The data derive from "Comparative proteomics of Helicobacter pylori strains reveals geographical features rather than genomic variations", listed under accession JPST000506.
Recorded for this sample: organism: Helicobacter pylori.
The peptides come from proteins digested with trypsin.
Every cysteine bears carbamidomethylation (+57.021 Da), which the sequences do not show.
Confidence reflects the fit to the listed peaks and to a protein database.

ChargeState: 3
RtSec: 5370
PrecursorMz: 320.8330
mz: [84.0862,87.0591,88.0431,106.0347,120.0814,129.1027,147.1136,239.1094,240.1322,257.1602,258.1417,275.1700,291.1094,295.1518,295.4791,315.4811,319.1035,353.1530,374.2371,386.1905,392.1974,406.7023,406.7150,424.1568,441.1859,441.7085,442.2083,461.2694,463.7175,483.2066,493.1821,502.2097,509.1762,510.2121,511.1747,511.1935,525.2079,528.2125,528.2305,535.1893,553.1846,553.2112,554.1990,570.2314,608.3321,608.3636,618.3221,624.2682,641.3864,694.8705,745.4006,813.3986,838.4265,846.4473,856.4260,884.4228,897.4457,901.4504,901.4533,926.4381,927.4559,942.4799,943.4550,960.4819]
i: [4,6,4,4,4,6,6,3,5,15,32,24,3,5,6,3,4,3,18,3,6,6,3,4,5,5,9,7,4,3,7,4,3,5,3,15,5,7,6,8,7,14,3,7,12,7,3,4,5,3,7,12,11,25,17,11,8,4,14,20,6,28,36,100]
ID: NTHFSVQK
Confidence in the match: confident
Modified residues: none
Formula: C42H65N13O13
Share of listed intensity explained: 42%
Bond coverage: 7 of 7
Taxon: Helicobacter pylori
Assignments:
p	960.4819
y2-NH3	258.1417
y7	846.4473
y2	275.1700
y3	374.2371
y2-H2O	257.1602
y5	608.3321
b5-NH3	570.2314
y6	745.4006
y4	461.2694
y1-H2O	129.1027
y1	147.1136
imm(F)	120.0814
b3	353.1530
b4-NH3	483.2066